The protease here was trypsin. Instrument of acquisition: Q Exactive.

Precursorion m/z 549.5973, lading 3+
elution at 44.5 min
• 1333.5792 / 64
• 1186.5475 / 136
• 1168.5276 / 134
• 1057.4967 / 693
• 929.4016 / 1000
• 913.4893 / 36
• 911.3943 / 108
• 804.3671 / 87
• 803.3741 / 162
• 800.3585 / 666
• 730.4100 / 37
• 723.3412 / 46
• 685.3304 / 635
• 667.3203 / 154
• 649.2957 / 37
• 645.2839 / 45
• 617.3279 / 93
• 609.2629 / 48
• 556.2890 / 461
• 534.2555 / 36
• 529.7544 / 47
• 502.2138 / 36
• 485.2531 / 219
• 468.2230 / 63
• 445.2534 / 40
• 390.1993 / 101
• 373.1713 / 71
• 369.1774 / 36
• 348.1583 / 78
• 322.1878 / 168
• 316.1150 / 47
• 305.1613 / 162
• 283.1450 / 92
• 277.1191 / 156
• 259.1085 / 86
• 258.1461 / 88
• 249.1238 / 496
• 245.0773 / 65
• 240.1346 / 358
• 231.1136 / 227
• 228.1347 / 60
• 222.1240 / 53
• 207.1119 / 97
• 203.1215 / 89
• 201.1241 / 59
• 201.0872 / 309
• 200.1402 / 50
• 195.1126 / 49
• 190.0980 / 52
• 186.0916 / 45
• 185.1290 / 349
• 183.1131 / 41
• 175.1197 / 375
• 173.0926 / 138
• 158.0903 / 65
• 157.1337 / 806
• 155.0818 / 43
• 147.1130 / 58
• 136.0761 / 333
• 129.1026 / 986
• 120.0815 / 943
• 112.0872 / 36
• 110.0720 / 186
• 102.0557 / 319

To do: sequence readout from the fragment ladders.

The precursor, m/z 549.5973 with charge state 3+, has neutral mass 1645.770 Da.

Reading the y ions from the C-terminus, with water plus a proton (19.018) as the start:
y1 175.1197: +156.1019 = R
y2 322.1878: +147.0681 = F
y3 485.2531: +163.0653 = Y
y4 556.2890: +71.0359 = A
y5 685.3304: +129.0414 = E
y6 800.3585: +115.0281 = D
y7 929.4016: +129.0431 = E
y8 1057.4967: +128.0951 = K
y9 1186.5475: +129.0508 = E
From the final y ion to the whole peptide (MH+): 460.23 = a gap (residues unknown)

Reading, N- to C-terminus: <460.23>EKEDEAYFR (unresolved stretches are given as masses).

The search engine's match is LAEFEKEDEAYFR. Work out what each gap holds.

LAEF accounts for the 460.23 gap (calc. 460.232).
Total: 1645.762 Da calculated, 1645.770 Da from the precursor.

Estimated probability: 99%
Peaks accounted for: 175.1197: y1 +R, 322.1878: y2 +F, 485.2531: y3 +Y, 556.2890: y4 +A, 685.3304: y5 +E, 800.3585: y6 +D, 929.4016: y7 +E, 1057.4967: y8 +K, 1186.5475: y9 +E, 185.1290: b2 +LA, 158.0903: y1-NH3, 305.1613: y2-NH3, 468.2230: y3-NH3, 667.3203: y5-H2O, 911.3943: y7-H2O, 1168.5276: y9-H2O, 157.1337: a2, 173.0926: int. AE-CO, 201.0872: int. AE, 240.1346: int. EK-H2O, 245.0773: int. ED, 249.1238: int. EF-CO, 258.1461: int. EK, 259.1085: int. EF-H2O, 277.1191: int. EF, 316.1150: int. DEA, 348.1583: int. AEF, 373.1713: int. KED, 502.2138: int. EKED, 534.2555: int. EFEK, 102.0557: imm. E, 112.0872: imm. R-NH3, 120.0815: imm. F, 136.0761: imm. Y